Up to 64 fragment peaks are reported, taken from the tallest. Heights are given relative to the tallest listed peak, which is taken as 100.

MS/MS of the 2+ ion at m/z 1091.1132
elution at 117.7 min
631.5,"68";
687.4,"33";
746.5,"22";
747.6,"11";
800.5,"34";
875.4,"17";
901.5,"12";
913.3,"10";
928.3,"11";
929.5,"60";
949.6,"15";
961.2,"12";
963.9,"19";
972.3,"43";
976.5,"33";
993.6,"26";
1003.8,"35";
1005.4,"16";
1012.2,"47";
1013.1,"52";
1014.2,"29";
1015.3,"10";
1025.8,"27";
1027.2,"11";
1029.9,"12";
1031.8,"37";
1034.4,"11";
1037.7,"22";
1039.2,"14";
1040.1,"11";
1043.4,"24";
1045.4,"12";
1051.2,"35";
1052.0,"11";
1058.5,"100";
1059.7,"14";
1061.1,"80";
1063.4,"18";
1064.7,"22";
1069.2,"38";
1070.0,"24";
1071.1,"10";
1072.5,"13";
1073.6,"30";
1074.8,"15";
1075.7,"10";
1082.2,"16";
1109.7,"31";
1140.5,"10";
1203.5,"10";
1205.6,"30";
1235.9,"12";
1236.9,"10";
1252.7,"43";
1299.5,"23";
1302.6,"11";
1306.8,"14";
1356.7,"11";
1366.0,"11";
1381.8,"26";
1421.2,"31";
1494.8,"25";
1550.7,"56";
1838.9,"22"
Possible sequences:
  (tmt)-LSQELEYLTEDVK(tmt)R	99%
Mods: a TMT 6/10/11-plex tag on the N-terminus and a TMT 6/10/11-plex tag on K13
Calculated mass: 2180.2094 Da
Precursor mass error: +1.1 ppm
Intensity explained: 33%
Bond coverage: 8 of 13
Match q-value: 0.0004
Source protein: Nucleoprotein TPR (TPR, P12270)
Taxon: Homo sapiens
Measured neutral mass: 2180.212 Da
Ion assignments: 631.5 -> y3, 687.4 -> b4, 746.5 -> y4, 747.6 -> y4 M+1, 800.5 -> b5, 875.4 -> y5, 901.5 -> a6, 929.5 -> b6, 976.5 -> y6, 1082.2 -> precursor-H2O 2+, 1205.6 -> b8, 1252.7 -> y8, 1306.8 -> b9, 1381.8 -> y9, 1494.8 -> y10, 1550.7 -> b11, 1838.9 -> y13

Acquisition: The sample originates from Homo sapiens. Recorded for this sample: fraction: 2. Digest: trypsin. Instrument used: Orbitrap Fusion Lumos. Fragmentation used: CID. Fragment masses are of low resolution, good to about 0.5 m/z.